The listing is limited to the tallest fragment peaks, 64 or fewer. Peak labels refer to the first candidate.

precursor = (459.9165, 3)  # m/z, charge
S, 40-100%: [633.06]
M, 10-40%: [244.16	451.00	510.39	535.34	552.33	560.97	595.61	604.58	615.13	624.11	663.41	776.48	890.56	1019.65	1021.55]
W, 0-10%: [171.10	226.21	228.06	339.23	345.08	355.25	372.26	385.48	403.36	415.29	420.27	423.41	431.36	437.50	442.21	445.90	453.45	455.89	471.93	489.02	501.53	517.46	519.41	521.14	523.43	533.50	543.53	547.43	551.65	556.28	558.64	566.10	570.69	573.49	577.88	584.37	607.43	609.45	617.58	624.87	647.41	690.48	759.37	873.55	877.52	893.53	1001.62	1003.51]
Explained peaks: 244.16 is y2 +PK; 372.26 is y3 +Q; 535.34 is y4 +Y; 663.41 is y5 +K; 776.48 is y6 +I; 890.56 is y7 +N; 445.90 is y7^2; 1019.65 is y8 +E; 510.39 is y8^2; 560.97 is y9^2 +T; 604.58 is y10^2 +S; 633.06 is y11^2 +G; 171.10 is b2 +IG; 226.21 is y2-18; 355.25 is y3-17; 873.55 is y7-17; 1001.62 is y8-18
ID: IGSTENIKYQPK
Assignment confidence: very strong
Intensity explained: 50%
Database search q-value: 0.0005
Protein match: Microtubule-associated protein (MAP2, A0A6J0SJ26)
Position in protein: 1801-1812
Order not shown by the fragments: P11-K12

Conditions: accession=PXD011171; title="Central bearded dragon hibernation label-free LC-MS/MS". Sample from Pogona vitticeps. The digesting enzyme was trypsin. Mass spectrometer used: Orbitrap Fusion Lumos. MS2 resolution: low (0.5 m/z tolerance).